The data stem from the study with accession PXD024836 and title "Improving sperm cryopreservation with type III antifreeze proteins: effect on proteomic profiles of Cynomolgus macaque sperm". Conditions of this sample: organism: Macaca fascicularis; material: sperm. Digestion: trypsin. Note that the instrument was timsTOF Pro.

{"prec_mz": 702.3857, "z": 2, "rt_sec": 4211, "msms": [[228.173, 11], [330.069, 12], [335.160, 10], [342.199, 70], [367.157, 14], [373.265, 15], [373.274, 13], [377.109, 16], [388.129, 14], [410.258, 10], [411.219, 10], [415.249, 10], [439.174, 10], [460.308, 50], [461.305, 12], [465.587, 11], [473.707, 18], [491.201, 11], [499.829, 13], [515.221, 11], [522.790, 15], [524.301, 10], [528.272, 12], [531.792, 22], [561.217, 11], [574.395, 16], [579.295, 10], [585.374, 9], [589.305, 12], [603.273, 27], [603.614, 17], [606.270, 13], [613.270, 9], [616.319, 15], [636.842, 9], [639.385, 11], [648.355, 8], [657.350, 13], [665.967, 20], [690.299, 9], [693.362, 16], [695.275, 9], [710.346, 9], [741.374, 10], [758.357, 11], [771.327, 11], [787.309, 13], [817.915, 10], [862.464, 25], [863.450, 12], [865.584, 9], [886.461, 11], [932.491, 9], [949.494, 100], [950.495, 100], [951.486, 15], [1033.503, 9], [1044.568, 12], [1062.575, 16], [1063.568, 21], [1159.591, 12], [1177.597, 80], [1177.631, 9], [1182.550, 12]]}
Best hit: LLDLSC(+57.02)EISLLK (confidence 99%)
Chemical formula: C62H110N14O20S
Theoretical neutral mass: 1402.7742 Da
Precursor mass error: -12.3 ppm
Matched intensity: 49%
Backbone bonds with an ion: 6 of 11
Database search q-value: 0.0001
Order not fixed by the main ion series: C6-I8, L10-K12
Peak annotations: {"y3": 373.274, "y4": 460.308, "y7": 862.464, "y8": 949.494, "y9": 1062.575, "y9²⁺": 531.792, "y10": 1177.597, "y10²⁺": 589.305, "b3": 342.199, "y9-H2O": 1044.568, "y9-H2O²⁺": 522.790, "y10-H2O": 1159.591, "y11-H2O²⁺": 636.842, "b5-H2O": 524.301, "internal SC(+57.02)E": 377.109, "y8 13C": 950.495}